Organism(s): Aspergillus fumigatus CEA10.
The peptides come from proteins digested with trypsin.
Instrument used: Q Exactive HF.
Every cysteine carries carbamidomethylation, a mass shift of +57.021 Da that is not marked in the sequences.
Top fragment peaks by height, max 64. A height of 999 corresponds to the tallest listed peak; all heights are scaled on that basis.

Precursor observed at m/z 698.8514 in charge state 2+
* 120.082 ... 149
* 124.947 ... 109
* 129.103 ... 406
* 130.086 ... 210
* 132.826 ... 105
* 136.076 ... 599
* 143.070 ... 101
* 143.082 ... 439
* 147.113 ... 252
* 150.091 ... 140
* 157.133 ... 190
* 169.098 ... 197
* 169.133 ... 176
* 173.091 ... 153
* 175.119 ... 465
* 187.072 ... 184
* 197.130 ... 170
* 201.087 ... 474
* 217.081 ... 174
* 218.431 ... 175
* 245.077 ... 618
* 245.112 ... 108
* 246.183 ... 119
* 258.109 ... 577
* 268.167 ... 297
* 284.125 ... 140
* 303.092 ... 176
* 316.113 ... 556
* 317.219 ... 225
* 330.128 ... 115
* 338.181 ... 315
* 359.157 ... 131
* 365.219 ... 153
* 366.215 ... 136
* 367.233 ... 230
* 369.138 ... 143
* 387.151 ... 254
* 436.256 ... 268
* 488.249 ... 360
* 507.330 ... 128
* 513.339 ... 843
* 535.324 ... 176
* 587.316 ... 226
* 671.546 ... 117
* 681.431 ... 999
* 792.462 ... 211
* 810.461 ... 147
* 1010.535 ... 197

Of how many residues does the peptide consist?
14 residues.

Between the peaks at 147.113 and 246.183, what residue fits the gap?
The interval measures 99.070 and matches valine (V), residue mass 99.068.

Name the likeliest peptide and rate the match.
AADEAEEPAPVAVK
Estimated confidence: confident
Other candidates: none

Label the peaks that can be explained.
129.103 -> y1-H2O, 130.086 -> y1-NH3, 143.082 -> b2, 147.113 -> y1, 246.183 -> y2, 258.109 -> b3, 268.167 -> int. APV, 316.113 -> int. ADE, 317.219 -> y3, 330.128 -> int. EAE, 359.157 -> a4, 365.219 -> int. PAPV, 367.233 -> int. PVAV, 369.138 -> b4-H2O, 387.151 -> b4, 436.256 -> int. PAPVA, 513.339 -> y5, 535.324 -> int. PAPVAV, 681.431 -> y7, 792.462 -> y8-H2O

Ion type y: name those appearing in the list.
y1, y2, y3, y5 and y7.

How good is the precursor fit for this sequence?
The deviation from the calculated m/z of 698.8514 is +0.1 ppm.